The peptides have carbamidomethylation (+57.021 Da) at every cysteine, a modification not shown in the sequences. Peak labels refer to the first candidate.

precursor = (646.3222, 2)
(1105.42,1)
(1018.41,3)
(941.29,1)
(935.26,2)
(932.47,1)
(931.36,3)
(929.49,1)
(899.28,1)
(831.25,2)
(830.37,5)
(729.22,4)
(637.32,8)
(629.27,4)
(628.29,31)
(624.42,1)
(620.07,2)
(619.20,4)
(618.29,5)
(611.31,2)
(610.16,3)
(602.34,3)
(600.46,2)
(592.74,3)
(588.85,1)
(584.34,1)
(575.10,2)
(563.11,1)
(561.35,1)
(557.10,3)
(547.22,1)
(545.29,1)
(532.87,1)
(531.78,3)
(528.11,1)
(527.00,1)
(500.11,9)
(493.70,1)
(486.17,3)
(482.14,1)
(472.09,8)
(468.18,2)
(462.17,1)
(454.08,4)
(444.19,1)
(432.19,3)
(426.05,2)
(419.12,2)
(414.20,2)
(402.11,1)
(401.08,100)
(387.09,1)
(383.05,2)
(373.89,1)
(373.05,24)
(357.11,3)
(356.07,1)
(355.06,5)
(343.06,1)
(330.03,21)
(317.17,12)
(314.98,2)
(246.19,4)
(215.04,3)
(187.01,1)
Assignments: 357.11: y3, 486.17: y4, 557.10: y5, 610.16: y6-H2O, 628.29: y6, 629.27: y6 13C, 637.32: prec-H2O²⁺, 729.22: y7, 830.37: y8, 831.25: y8 13C, 931.36: y9, 932.47: y9 13C, 935.26: b10, 1018.41: y10
Best match: AN[Deamidated]SSTTTAAEPLK 95%
Modifications: deamidation on N2; Calculated monoisotopic mass: 1290.6303 Da; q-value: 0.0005; Species: Escherichia coli; Neutral mass: 1290.630 Da

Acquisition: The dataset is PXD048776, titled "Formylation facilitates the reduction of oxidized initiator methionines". The sample was taken from Escherichia coli. Experimental condition: method: C18 nanoLC, Orbitrap Fusion Lumos, positive mode, DDA CID. Protease: trypsin. Acquired with CID fragmentation. Fragment tolerance: 0.5 m/z.